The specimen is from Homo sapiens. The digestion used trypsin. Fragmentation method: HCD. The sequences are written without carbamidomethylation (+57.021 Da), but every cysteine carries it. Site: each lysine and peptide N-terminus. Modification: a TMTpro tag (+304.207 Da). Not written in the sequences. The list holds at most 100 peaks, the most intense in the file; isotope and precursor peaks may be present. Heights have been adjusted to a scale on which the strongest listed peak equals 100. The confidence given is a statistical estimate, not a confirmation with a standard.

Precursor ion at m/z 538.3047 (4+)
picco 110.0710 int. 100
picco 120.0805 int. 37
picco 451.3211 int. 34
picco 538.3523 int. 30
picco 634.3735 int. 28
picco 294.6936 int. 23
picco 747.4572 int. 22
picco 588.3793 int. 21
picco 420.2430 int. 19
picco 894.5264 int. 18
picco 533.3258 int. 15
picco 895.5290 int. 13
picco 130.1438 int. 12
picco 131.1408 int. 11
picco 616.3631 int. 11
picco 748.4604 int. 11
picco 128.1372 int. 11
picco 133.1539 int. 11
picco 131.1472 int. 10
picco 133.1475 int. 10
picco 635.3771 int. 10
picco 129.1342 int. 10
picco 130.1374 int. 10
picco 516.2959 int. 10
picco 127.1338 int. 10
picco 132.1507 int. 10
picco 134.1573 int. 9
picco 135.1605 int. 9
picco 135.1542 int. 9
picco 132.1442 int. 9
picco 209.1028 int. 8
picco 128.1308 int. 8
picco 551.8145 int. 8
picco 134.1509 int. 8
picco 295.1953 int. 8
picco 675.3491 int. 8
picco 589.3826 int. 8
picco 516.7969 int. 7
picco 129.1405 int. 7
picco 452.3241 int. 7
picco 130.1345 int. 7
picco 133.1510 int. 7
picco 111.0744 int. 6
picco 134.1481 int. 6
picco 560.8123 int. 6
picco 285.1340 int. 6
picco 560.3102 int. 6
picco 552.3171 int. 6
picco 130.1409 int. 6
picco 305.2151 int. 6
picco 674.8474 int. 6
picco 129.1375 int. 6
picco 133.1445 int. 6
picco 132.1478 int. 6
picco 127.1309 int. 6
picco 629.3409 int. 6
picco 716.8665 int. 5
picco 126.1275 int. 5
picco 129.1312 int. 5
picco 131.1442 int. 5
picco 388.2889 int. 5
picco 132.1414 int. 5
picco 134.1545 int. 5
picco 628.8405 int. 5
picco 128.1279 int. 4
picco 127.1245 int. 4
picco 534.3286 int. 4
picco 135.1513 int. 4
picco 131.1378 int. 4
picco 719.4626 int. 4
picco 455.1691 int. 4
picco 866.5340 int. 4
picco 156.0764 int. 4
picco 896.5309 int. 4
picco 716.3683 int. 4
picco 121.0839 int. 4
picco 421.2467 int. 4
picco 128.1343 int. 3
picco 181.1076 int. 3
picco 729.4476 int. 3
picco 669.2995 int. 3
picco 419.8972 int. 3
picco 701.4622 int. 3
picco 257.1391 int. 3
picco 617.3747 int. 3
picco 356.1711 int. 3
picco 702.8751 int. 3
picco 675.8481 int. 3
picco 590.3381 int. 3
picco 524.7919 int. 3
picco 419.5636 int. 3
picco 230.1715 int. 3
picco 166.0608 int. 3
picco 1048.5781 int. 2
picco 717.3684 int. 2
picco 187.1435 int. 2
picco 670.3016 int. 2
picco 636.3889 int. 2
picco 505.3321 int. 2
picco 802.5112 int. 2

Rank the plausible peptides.
  DITLFHAMDTLHK (99%)

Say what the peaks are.
  110.0710 imm(H)
  111.0744 imm(H) isotope
  120.0805 imm(F)
  121.0839 imm(F) isotope
  126.1275 reporter ion
  127.1245 reporter ion
  127.1309 reporter ion
  127.1338 reporter ion
  128.1279 reporter ion
  128.1308 reporter ion
  128.1343 reporter ion
  128.1372 reporter ion
  129.1312 reporter ion
  129.1342 reporter ion
  129.1375 reporter ion
  129.1405 reporter ion
  130.1345 reporter ion
  130.1374 reporter ion
  130.1409 reporter ion
  130.1438 reporter ion
  131.1378 reporter ion
  131.1408 reporter ion
  131.1442 reporter ion
  131.1472 reporter ion
  132.1414 reporter ion
  132.1442 reporter ion
  132.1478 reporter ion
  132.1507 reporter ion
  133.1445 reporter ion
  133.1475 reporter ion
  133.1510 reporter ion
  133.1539 reporter ion
  134.1481 reporter ion
  134.1509 reporter ion
  134.1545 reporter ion
  134.1573 reporter ion
  135.1513 reporter ion
  135.1542 reporter ion
  135.1605 reporter ion
  181.1076 HA-CO internal
  209.1028 HA internal
  257.1391 FH-CO internal
  285.1340 FH internal
  294.6936 y(2)++
  295.1953 y(2)++ isotope
  305.2151 intact tag
  356.1711 FHA internal
  419.5636 y(8)+++
  419.8972 y(8)+++ isotope
  420.2430 b(1)
  421.2467 b(1) isotope
  451.3211 y(1)
  452.3241 y(1) isotope
  455.1691 HAMD internal
  505.3321 a(2)
  516.2959 b(6)++
  516.7969 b(6)++ isotope
  524.7919 y(6)++
  533.3258 b(2)
  534.3286 b(2) isotope
  551.8145 b(7)++
  552.3171 b(7)++ isotope
  560.3102 y(7)++
  560.8123 y(7)++ isotope
  588.3793 y(2)
  589.3826 y(2) isotope
  616.3631 b(3)-H2O
  628.8405 y(8)++
  629.3409 y(8)++ isotope
  634.3735 b(3)
  635.3771 b(3) isotope
  674.8474 b(9)++
  675.3491 b(9)++ isotope
  675.8481 b(9)++ 2nd isotope
  701.4622 y(3)
  716.3683 b(10)-H2O++
  716.8665 b(10)-H2O++ isotope
  717.3684 b(10)-H2O++ 2nd isotope
  719.4626 a(4)
  729.4476 b(4)-H2O
  747.4572 b(4)
  748.4604 b(4) isotope
  802.5112 y(4)
  866.5340 a(5)
  894.5264 b(5)
  895.5290 b(5) isotope
  896.5309 b(5) 2nd isotope
  1048.5781 y(6)

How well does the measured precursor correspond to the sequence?
Theoretical m/z = 538.3035, thus error = +2.1 ppm.

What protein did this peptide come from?
Metastasis-associated protein MTA1 (MTA1, Q13330), residues 248 to 260.